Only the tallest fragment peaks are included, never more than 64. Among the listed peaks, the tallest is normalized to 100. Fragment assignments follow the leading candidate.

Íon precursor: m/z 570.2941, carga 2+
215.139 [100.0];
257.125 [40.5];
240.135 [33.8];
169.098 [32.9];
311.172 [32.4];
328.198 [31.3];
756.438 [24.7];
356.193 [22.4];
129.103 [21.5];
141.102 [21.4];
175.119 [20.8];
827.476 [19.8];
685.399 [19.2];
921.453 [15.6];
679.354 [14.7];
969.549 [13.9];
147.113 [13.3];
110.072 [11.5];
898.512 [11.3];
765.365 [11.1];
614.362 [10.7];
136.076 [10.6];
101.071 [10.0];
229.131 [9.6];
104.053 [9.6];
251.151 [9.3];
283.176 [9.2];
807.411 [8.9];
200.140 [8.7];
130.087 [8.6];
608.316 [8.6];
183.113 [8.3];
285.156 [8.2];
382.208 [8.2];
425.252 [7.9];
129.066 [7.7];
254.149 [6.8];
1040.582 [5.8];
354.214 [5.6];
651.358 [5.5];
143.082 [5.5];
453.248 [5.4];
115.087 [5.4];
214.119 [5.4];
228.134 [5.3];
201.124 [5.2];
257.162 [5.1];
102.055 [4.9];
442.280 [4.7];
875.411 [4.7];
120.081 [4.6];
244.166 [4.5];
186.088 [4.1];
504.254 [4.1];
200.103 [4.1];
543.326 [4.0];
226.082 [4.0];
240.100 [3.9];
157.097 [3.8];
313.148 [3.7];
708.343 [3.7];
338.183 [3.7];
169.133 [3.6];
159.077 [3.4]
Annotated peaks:
mz,ion
251.151,b2
608.316,b7
679.354,b8
807.411,b9
921.453,b10
201.124,y2-H2O
651.358,a8
101.071,immonium Q
110.072,immonium H
Ranked matches: {"LHGSVGGAQNLS": "75%"}
Neutral mass: 1138.574 Da

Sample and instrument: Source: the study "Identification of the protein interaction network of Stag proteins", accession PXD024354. This one is from Homo sapiens. Experimental condition: strain: HCT116 RAD21-mAID-mClover OsTIR1; material: chromatin-bound protein immunoprecipitate. The digesting enzyme was trypsin. Instrument for these spectra: Q Exactive. Where isotope peaks gave a fragment's charge, it was converted to its singly charged m/z.